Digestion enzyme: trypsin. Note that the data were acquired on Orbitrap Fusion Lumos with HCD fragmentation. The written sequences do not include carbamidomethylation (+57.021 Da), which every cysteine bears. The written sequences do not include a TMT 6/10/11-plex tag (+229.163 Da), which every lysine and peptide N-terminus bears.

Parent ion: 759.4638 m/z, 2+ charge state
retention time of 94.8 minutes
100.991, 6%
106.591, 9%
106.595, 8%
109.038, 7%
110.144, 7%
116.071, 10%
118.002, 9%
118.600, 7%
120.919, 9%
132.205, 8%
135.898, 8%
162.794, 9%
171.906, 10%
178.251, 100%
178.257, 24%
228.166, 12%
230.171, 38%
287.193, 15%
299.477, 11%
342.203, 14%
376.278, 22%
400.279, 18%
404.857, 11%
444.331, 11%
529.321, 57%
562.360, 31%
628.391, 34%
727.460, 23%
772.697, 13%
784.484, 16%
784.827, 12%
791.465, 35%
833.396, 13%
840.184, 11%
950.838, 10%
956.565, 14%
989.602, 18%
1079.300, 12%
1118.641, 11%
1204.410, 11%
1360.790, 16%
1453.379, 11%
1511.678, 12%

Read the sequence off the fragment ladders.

The precursor at m/z 759.4638 with charge 2+ has a neutral mass of 1516.913 Da.

From a start of water plus a proton (19.018), the y ions read from the C-terminal end:
y1 376.278: +357.260 = K(+229.16)
y2 562.360: +186.082 = W
y? 791.465: +229.105 = a gap that fits Q + T (order open)
y? 989.602: +198.137 = tentatively V + V
y? 1118.641: +129.039 = E
How far from the last y ion to MH+? 399.28 = a gap that fits A + V, or G + L/I, after taking off the terminal +229.16 (order open)

b fragments, read from the N-terminus, starting with one proton (1.007):
b1 287.193: +286.186 = G with the terminal +229.16
b2 400.279: +113.086 = L/I
b3 529.321: +129.042 = E
b4 628.391: +99.070 = V
b5 727.460: +99.069 = V
b6 784.484: +57.024 = G
b8 956.565: +172.081 = a gap that fits A + T (order open)
Subtract the last b ion from the whole peptide (MH+, less water): 543.34 = a gap that fits K(+229.16) + W (order open)

From these steps alone: GLEVVG[gap 172.081]WK. I and L are not distinguished.

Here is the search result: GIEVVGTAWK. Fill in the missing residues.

172.081 Da is TA, whose residues add up to 172.085.
Whole peptide: calculated 1516.902 Da, measured 1516.913.

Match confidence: 0.99
Fragment annotation:
230.17 tag ion
287.19 b1
342.20 internal-IEV
376.28 y1
400.28 b2
529.32 b3
562.36 y2
628.39 b4
727.46 b5
784.48 b6
791.47 y5
956.57 b8
989.60 y7
1118.64 y8